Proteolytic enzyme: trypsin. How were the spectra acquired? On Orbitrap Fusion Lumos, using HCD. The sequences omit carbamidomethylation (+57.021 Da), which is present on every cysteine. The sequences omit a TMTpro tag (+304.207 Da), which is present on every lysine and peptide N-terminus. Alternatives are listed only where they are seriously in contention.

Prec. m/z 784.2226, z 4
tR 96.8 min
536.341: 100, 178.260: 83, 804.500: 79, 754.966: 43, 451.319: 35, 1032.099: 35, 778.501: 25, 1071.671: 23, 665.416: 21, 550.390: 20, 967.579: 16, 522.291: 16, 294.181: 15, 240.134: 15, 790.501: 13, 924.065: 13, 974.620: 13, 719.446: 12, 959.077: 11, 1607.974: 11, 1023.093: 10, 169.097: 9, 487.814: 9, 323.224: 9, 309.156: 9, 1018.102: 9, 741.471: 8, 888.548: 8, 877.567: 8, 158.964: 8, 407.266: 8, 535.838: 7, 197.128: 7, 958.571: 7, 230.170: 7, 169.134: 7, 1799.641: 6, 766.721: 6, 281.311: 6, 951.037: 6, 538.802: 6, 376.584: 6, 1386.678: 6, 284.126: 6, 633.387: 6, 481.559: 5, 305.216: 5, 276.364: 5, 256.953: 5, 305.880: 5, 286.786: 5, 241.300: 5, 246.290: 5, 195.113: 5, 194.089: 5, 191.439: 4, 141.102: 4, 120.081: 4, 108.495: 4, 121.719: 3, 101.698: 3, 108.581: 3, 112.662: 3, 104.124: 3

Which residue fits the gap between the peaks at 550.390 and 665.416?
Here the gap is 115.026, a match for aspartate (D) with its residue mass of 115.027.

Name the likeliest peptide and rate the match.
GVAGALRPLLQGAVPAASEPPVLDVK 99%

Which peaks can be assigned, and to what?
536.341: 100 [y7^2+], 178.260: 83 [?], 804.500: 79 [b14^2+], 754.966: 43 [b13^2+], 451.319: 35 [y1], 1032.099: 35 [b19^2+], 778.501: 25 [y4], 1071.671: 23 [y7], 665.416: 21 [y3], 550.390: 20 [y2], 967.579: 16 [b18^2+], 522.291: 16 [internal PPVLD], 294.181: 15 [internal PPV], 240.134: 15 [internal PAA], 790.501: 13 [?], 924.065: 13 [b17^2+], 974.620: 13 [y6], 719.446: 12 [b12^2+], 959.077: 11 [b18-18^2+ 13C], 1607.974: 11 [?], 1023.093: 10 [b19-18^2+], 169.097: 9 [internal PA], 487.814: 9 [y6^2+], 323.224: 9 [?], 309.156: 9 [?], 1018.102: 9 [?], 741.471: 8 [?], 888.548: 8 [b16^2+], 877.567: 8 [y5], 158.964: 8 [?], 407.266: 8 [internal PPVL], 535.838: 7 [?], 197.128: 7 [internal VP], 958.571: 7 [b18-18^2+], 230.170: 7 [?], 169.134: 7 [internal VP-28], 1799.641: 6 [?], 766.721: 6 [?], 281.311: 6 [?], 951.037: 6 [?], 538.802: 6 [?], 376.584: 6 [?], 1386.678: 6 [?], 284.126: 6 [?], 633.387: 6 [?], 481.559: 5 [?], 305.216: 5 [intact tag], 276.364: 5 [?], 256.953: 5 [?], 305.880: 5 [?], 286.786: 5 [?], 241.300: 5 [?], 246.290: 5 [?], 195.113: 5 [internal PP], 194.089: 5 [?], 191.439: 4 [?], 141.102: 4 [internal PA-28], 120.081: 4 [?], 108.495: 4 [?], 121.719: 3 [?], 101.698: 3 [?], 108.581: 3 [?], 112.662: 3 [?], 104.124: 3 [?]

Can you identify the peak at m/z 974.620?
The peak at m/z 974.620 is assigned to y6, which represents the last 6 residues (PVLDVK), charge 1+.